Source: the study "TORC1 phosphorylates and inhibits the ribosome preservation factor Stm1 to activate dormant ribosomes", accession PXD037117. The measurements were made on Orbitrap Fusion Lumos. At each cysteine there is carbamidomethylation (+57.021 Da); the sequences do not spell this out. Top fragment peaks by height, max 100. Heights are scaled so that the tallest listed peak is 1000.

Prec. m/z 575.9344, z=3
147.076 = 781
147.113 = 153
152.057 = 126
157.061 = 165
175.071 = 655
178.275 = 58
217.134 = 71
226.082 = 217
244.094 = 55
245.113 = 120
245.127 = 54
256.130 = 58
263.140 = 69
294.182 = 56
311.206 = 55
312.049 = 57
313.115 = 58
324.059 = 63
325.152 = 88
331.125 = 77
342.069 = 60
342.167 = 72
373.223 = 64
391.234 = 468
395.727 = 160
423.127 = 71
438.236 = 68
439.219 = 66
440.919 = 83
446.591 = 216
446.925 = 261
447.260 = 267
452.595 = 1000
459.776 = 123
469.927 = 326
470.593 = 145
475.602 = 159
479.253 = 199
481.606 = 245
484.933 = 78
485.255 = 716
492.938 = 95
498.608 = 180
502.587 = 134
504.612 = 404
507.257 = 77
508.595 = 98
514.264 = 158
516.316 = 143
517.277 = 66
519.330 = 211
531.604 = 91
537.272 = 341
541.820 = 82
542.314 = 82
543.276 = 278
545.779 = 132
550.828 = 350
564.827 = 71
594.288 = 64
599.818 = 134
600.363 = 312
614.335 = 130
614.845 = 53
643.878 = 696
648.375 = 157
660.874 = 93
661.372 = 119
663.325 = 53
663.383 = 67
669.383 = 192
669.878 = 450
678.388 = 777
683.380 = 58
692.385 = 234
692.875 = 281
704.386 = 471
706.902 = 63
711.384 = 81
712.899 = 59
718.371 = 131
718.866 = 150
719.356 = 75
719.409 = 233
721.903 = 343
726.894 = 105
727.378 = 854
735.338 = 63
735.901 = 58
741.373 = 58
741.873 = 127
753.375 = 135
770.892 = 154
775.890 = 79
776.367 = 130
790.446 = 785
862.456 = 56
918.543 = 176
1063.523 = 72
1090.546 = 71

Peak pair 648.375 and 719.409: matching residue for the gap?
Here the gap is 71.034, a match for alanine (A) with its residue mass of 71.037.

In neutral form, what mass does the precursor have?
1724.781 Da, where the mass equals 3 times (m/z − 1.00728).

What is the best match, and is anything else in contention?
SSS(ph)SVS(ph)LKAAEKPFK
Conf.: 0.90
Runners-up: SSSS(ph)VS(ph)LKAAEKPFK (confidence 0.05)
The site of the modification is ambiguous.

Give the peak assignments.
a2 = 147.076, y1 = 147.113, b2-H2O = 157.061, b2 = 175.071, int PF-CO = 217.134, b3-H3PO4 = 244.094, int PF = 245.127, y2 = 294.182, b3-H2O = 324.059, b4-H3PO4 = 331.125, b3 = 342.069, y3-H2O = 373.223, y3 = 391.234, y7++ = 395.727, y8++ = 459.776, y9++ = 516.316, y4 = 519.330, p-H3PO4+++ = 543.276, y10-H3PO4++ = 550.828, y10++ = 599.818, y11-H3PO4++ = 600.363, y12-H3PO4++ = 643.878, y5 = 648.375, y6 = 719.409, y13-H3PO4++ = 727.378, y14-H3PO4++ = 770.892, y13++ = 776.367, y7 = 790.446, y8 = 918.543

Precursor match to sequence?
Expected m/z 575.9335; deviation +1.5 ppm.

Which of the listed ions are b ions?
b2 and b3.

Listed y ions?
y1, y2, y3, y4, y5, y6, y7, y8, y9, y10 and y13.